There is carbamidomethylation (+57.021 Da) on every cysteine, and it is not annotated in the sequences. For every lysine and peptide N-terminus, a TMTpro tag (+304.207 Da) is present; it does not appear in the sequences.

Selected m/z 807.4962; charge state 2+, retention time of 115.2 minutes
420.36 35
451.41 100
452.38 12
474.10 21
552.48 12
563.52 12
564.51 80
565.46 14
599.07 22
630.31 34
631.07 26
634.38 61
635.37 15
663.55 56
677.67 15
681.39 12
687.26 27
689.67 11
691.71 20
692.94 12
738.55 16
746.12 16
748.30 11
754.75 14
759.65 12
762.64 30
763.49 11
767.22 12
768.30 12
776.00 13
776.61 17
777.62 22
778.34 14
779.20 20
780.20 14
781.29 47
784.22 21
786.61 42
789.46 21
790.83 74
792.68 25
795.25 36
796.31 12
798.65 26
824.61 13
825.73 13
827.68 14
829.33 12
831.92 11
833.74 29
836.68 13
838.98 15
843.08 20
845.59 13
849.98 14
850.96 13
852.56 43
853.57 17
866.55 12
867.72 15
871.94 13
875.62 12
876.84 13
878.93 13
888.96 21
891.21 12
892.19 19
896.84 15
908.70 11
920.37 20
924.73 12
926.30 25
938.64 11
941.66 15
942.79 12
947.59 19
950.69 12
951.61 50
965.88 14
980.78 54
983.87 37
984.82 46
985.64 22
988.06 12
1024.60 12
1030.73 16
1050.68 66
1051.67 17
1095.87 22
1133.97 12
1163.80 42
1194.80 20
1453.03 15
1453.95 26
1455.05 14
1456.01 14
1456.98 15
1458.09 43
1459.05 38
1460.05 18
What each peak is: y1 +K (451.41), y2 +L (564.51), y3 +V (663.55), y4 +V (762.64), y5 +A (833.74), y6 +F (980.78), y7 +D (1095.87), y8 +V (1194.80), b1 +D (420.36), b3 +VD (634.38), b5 +FA (852.56), b6 +V (951.61), b7 +V (1050.68), b8 +L (1163.80), parent-H2O++ (798.65), y1 isotope (452.38), y2 isotope (565.46), b3 isotope (635.37), b5 isotope (853.57), b7 isotope (1051.67)
Rank 1: DVDFAVVLK (very strong)
PTMs: only the fixed ones
Formula: C63[13C]14H126N12[15N]4O20
Calculated mass: 1612.9685 Da
Backbone bonds with an ion: 8 of 8
From protein: Rhophilin-2 (RHPN2, Q8IUC4)
Protein's organism: Homo sapiens

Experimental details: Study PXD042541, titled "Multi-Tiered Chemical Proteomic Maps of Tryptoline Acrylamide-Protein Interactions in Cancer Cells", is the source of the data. Species sampled: Homo sapiens. Enzyme used for proteolysis: trypsin. Fragmentation was done with CID. Fragment masses are of low resolution, good to about 0.5 m/z.